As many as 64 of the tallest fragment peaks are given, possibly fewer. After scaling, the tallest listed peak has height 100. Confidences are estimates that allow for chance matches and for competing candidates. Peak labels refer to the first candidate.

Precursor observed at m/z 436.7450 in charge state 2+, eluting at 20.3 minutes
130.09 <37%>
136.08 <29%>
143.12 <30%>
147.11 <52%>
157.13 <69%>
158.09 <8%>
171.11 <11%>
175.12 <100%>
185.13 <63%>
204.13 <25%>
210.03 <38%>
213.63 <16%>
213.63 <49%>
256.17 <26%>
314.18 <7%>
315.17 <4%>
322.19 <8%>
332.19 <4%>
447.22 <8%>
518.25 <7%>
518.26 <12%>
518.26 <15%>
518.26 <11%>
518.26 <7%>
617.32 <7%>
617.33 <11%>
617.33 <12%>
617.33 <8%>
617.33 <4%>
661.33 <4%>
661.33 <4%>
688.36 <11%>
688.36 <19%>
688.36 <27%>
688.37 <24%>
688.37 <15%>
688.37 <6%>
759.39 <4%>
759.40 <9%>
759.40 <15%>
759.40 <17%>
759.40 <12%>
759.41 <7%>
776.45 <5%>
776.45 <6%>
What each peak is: 157.13 a2, 185.13 b2, 147.11 y1, 130.09 y1-NH3, 143.12 int AV-CO, 688.36 y7, 256.17 b3, 204.13 y2, 759.40 y8, 518.26 y5, 617.33 y6, 171.11 int AV, 447.22 y4, 314.18 y3-H2O, 315.17 y3-NH3, 332.19 y3
Peptide candidates:
- IAAVAN[Deamidated]QGK | fairly high, 95%
- IAAVANQ[Deamidated]GK | very low, 5%
The site of the modification is ambiguous.
Formula: C37H65N11O13; Calculated mass: 871.4763 Da; Precursor mass error: -1.0 ppm; Bond coverage: 8 of 8; Neutral mass: 871.475 Da; Order not fixed by the main ion series: none

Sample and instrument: Protease used: trypsin. Instrument for these spectra: Q Exactive HF.